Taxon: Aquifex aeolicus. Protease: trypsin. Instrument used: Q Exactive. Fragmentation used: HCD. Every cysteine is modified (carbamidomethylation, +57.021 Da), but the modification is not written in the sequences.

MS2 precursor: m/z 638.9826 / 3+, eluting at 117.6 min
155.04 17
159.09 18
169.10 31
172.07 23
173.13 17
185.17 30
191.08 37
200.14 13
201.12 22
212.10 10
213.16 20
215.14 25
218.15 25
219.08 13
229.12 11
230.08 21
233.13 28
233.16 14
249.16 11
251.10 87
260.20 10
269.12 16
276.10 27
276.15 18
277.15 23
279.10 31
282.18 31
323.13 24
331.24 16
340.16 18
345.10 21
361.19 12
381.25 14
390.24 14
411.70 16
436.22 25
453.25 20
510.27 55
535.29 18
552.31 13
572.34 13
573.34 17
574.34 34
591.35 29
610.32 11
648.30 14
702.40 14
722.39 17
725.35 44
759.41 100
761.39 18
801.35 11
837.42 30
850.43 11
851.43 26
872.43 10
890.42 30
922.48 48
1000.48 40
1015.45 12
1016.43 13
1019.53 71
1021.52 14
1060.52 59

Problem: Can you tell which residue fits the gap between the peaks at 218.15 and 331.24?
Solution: The observed gap, 113.09, agrees with the residue mass of leucine or isoleucine (L/I), 113.08.

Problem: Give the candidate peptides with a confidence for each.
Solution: GNPALVNDDPYGQGWIAK (confident, 99%)

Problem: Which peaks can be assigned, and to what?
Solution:
  218.15 y2 +AK
  331.24 y3 +I
  574.34 y5 +GW
  702.40 y6 +Q
  759.41 y7 +G
  922.48 y8 +Y
  1019.53 y9 +P
  510.27 y9 2+
  172.07 b2 +GN
  269.12 b3 +P
  340.16 b4 +A
  453.25 b5 +L
  552.31 b6 +V
  200.14 y2-H2O
  201.12 y2-NH3
  155.04 b2-NH3
  323.13 b4-NH3
  436.22 b5-NH3
  535.29 b6-NH3
  282.18 internal-PAL
  345.10 internal-NDD
  381.25 internal-PALV
  610.32 internal-PALVND
  159.09 W immonium